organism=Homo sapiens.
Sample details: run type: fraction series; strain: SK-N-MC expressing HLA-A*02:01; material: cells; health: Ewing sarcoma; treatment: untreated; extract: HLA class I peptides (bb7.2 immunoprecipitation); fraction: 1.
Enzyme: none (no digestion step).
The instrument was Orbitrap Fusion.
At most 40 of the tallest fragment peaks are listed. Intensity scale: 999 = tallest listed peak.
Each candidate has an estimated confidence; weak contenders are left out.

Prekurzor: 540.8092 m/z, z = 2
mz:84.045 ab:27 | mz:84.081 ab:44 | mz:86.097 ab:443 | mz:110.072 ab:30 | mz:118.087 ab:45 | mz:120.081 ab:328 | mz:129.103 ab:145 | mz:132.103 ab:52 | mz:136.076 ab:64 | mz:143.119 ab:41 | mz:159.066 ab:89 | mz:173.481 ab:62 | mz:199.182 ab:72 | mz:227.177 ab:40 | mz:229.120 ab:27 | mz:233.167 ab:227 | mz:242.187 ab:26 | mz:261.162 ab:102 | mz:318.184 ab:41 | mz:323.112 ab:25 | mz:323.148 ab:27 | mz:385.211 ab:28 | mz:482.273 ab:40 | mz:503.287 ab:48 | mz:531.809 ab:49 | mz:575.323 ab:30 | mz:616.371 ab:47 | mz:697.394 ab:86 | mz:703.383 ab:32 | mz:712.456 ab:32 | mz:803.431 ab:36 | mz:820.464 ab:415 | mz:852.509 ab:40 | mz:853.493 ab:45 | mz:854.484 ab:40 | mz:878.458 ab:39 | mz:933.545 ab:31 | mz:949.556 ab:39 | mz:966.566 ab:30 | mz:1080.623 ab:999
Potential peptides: {"FLGFLKEQV": "confident"}
Mods: none
Mass error: +2.1 ppm
Share of listed intensity explained: 73%
Protein: Autophagy-related protein 9A (ATG9A, Q7Z3C6)
Residues: 576-584
Marked peaks: 118.09: y1, 503.29: y4, 616.37: y5, 820.46: y7, 933.55: y8, 261.16: b2, 318.18: b3, 482.27: b8++, 229.12: y2-NH3, 803.43: y7-NH3, 233.17: a2, 531.81: p-H2O++, 1080.62: p, 242.19: internal LK, 84.05: immonium E-H2O, 84.08: immonium K-NH3, 86.10: immonium L/I, 120.08: immonium F